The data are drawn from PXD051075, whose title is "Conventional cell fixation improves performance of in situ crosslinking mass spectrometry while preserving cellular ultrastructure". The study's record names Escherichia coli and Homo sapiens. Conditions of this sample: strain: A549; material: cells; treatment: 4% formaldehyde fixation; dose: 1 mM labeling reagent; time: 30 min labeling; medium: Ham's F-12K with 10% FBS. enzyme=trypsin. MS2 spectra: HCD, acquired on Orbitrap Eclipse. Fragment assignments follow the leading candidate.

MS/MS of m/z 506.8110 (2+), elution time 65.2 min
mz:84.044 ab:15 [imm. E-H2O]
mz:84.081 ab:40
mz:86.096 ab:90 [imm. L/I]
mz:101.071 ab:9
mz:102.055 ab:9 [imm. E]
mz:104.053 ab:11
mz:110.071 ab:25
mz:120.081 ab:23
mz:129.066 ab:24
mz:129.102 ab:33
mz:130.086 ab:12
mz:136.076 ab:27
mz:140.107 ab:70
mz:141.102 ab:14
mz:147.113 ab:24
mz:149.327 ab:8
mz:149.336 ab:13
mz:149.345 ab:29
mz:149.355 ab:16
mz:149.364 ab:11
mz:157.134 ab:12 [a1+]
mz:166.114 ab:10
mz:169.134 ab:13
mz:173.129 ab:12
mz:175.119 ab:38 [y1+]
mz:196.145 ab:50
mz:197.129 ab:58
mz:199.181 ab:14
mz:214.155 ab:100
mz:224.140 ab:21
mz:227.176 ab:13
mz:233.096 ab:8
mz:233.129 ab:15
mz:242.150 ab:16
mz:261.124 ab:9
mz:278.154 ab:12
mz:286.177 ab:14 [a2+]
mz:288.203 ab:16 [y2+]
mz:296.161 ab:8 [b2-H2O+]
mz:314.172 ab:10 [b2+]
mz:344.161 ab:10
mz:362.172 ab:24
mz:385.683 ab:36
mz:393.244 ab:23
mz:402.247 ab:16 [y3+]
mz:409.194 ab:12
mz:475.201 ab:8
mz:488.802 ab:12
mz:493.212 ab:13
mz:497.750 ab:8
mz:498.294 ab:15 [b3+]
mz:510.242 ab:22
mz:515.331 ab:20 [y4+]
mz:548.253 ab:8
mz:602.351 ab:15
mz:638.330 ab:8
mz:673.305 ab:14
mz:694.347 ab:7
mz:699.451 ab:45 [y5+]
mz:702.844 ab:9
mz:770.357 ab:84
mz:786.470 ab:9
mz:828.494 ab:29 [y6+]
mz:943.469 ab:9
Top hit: K(prop)EK(prop)INIR
Confidence in the match: moderate, 80%
Competing matches: (prop)-KEK(prop)INIR (very weak, 5%)
Same sequence; the site is what is uncertain.
Species: Homo sapiens